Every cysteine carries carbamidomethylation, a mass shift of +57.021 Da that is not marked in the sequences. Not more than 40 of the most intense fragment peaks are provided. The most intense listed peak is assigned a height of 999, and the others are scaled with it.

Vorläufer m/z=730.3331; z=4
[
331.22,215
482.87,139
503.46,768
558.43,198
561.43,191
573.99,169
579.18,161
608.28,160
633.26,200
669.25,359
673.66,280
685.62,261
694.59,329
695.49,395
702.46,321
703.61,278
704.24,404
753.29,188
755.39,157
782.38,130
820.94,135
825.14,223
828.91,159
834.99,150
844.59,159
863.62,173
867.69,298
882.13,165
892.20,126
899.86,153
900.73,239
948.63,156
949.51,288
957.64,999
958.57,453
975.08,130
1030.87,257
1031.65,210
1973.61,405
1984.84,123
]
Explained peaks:
331.22 y(3) +PSK
558.43 y(5) +VQ
673.66 y(6) +D
867.69 y(15)(2+)
669.25 b(6)
899.86 b(15)(2+)
957.64 b(16)(2+) +D
1030.87 b(17)(2+) +F
820.94 b(21)(3+)
863.62 b(22)(3+) +Q
948.63 b(16)-H2O(2+)
Peptide: N[+0.9840]GNMNHKPQYPHSYEDFKGDVQPSK (55%); alternatively NGNMN[+0.9840]HKPQYPHSYEDFKGDVQPSK (10%); alternatively NGN[+0.9840]MNHKPQYPHSYEDFKGDVQPSK (10%); alternatively other (25%)
These differ only in where the modification sits.
Precursor neutral mass: 2917.303 Da

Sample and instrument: Source species: Arabidopsis thaliana. Proteins were digested with trypsin. Acquired on LTQ Orbitrap Velos. Low-resolution MS/MS; allow 0.5 m/z on fragment masses.